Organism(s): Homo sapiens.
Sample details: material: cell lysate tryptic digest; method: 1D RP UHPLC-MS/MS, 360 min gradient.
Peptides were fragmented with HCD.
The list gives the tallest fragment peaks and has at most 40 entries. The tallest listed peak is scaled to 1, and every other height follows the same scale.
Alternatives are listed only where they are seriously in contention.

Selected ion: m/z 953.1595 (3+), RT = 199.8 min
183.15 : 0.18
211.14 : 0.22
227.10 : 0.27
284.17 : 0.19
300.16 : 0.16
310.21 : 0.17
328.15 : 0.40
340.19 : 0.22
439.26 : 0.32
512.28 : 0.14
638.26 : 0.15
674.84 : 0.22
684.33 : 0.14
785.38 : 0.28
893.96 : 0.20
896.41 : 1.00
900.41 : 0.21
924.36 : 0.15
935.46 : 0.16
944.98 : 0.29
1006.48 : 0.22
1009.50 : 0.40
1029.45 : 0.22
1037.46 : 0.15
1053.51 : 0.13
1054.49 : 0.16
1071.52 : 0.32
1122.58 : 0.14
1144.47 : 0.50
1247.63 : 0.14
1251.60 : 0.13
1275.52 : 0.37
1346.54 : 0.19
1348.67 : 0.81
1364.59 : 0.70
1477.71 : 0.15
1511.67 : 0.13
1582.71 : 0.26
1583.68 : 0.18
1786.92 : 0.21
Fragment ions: 512.28 y4, 684.33 y6 +GD, 896.41 y8 +PD, 1009.50 y9 +L, 1122.58 y10 +I, 1348.67 y12 +PE, 674.84 y12++, 1477.71 y13 +E, 1786.92 y16 +PIV, 893.96 y16++, 1071.52 b10, 1053.51 b10-H2O, 1054.49 b10-NH3, 310.21 int IVP, 340.19 int PEI, 439.26 int PIVE
Call: ASIC(+57.02)QQNGIVPIVEPEILPDGDHDLK
Confidence: 90%
Modifications: carbamidomethylation on C4
Calculated mass: 2856.4328 Da
Precursor error: +8.4 ppm
Bond coverage: 8 of 25